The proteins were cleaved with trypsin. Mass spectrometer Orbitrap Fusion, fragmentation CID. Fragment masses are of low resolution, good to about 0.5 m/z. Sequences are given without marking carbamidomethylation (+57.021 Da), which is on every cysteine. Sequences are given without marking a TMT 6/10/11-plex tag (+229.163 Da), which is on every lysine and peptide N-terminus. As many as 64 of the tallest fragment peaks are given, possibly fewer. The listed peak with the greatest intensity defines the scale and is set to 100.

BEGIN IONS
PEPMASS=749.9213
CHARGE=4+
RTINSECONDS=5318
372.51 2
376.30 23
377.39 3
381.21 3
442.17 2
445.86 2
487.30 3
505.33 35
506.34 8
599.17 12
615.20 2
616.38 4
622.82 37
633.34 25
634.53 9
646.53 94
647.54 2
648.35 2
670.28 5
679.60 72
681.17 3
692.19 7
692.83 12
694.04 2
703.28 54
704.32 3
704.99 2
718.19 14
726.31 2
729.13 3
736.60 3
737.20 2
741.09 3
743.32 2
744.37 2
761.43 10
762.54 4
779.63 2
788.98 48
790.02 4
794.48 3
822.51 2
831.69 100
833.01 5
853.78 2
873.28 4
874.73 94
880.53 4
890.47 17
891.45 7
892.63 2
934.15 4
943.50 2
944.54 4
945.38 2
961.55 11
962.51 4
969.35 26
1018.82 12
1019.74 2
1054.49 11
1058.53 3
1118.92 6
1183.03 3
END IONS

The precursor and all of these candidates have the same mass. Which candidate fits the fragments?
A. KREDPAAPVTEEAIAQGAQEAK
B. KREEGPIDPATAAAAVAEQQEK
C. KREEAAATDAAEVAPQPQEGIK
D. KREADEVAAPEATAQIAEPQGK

The answer is KREEGPIDPATAAAAVAEQQEK, option B. The matched b and y ions number 12 for A, 26 for B, 6 for C and 10 for D.

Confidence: very high, 99%
Peaks accounted for:
| m/z | ion |
|---|---|
| 376.30 | y1+ |
| 377.39 | y1+ isotope |
| 381.21 | y4++ |
| 487.30 | y2-H2O+ |
| 505.33 | y2+ |
| 506.34 | y2+ isotope |
| 599.17 | b13+++ |
| 616.38 | y3-NH3+ |
| 622.82 | b14+++ |
| 633.34 | y3+ |
| 634.53 | y3+ isotope |
| 646.53 | b15+++ |
| 679.60 | b16+++ |
| 692.83 | b8++ |
| 703.28 | b17+++ |
| 744.37 | y4-NH3+ |
| 761.43 | y4+ |
| 762.54 | y4+ isotope |
| 788.98 | b19+++ |
| 831.69 | b20+++ |
| 874.73 | b21+++ |
| 890.47 | y5+ |
| 891.45 | y5+ isotope |
| 943.50 | y6-H2O+ |
| 961.55 | y6+ |
| 962.51 | y6+ isotope |
| 969.35 | b15++ |
| 1018.82 | b16++ |